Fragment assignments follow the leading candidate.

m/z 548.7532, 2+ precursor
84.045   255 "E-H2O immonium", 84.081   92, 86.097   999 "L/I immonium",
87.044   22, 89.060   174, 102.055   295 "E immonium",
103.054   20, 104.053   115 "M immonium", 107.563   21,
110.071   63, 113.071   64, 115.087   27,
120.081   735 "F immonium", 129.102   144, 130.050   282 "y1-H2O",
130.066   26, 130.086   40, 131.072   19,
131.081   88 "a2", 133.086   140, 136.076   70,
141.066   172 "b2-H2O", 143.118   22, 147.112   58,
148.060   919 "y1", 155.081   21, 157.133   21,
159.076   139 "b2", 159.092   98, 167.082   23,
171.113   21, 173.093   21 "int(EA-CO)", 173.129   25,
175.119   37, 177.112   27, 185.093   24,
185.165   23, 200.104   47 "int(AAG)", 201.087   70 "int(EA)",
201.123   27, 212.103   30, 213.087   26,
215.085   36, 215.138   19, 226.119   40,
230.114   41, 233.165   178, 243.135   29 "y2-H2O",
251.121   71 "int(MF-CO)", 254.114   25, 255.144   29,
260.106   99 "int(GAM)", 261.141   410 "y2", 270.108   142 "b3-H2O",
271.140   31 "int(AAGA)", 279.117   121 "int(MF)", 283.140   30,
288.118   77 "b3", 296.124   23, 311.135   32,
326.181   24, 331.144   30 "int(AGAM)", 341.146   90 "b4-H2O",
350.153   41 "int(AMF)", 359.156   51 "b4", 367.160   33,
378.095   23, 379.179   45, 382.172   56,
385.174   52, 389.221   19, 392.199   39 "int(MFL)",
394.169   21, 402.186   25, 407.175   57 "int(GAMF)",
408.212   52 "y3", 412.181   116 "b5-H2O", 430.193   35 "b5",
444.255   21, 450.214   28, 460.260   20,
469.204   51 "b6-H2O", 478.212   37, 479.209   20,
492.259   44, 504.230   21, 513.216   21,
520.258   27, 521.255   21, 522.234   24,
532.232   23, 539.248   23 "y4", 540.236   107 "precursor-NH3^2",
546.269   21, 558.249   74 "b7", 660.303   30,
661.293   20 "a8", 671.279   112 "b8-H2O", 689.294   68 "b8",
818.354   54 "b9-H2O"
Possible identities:
1. GTEAAGAMFLE [99%]
Chemical formula: C47H73N11O17S
Theoretical neutral mass: 1095.4907 Da
Intensity explained: 71%
Cleavages seen: 8 of 10
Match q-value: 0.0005
Termini: one end was not made by the enzyme

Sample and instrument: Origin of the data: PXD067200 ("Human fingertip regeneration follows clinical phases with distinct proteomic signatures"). Sample source (organism): Homo sapiens. Recorded for this sample: material: wound fluid; clinical group: fingertip amputation wound; treatment: silicone finger cap. Protein digestion was performed with trypsin. The data come from Q Exactive HF.